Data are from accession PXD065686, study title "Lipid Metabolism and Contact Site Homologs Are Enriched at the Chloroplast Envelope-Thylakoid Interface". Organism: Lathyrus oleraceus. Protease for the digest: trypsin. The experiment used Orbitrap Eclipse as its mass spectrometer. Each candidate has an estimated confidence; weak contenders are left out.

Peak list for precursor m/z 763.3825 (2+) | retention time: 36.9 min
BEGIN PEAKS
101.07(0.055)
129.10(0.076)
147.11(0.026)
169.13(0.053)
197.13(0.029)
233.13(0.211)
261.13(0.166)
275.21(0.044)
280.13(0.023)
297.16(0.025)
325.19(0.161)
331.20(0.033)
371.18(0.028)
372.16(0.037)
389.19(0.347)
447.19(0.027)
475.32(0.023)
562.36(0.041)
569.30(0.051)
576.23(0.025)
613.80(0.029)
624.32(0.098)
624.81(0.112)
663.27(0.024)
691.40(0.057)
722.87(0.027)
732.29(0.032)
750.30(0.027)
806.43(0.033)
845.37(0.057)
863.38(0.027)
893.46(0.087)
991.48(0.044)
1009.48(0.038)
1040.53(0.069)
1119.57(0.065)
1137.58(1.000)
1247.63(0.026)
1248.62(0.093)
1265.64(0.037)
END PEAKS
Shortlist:
1) M(+15.99)LQPFSDESSIKK - 99%
Molecular formula: C66H108N16O23S | Monoisotopic mass: 1524.7494 Da | Error: +0.7 ppm | Intensity explained: 88% | Bond coverage: 10 of 12 | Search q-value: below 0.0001 | Organism: Pisum sativum | Observed mass: 1524.750 Da
Marked peaks: Q immonium = 101.07; y1-H2O+ = 129.10; y1+ = 147.11; b2-CH4SO+ = 197.13; a2+ = 233.13; b2+ = 261.13; y2+ = 275.21; b3-CH4SO+ = 325.19; b3-H2O+ = 371.18; b3-NH3+ = 372.16; b3+ = 389.19; PFSD internal = 447.19; y4+ = 475.32; y5+ = 562.36; y10++ = 569.30; PFSDE internal = 576.23; y11-H2O++ = 624.32; y11-NH3++ = 624.81; PFSDES internal = 663.27; y6+ = 691.40; y7+ = 806.43; y8+ = 893.46; y9+ = 1040.53; y10-H2O+ = 1119.57; y10+ = 1137.58; y11-H2O+ = 1247.63; y11-NH3+ = 1248.62; y11+ = 1265.64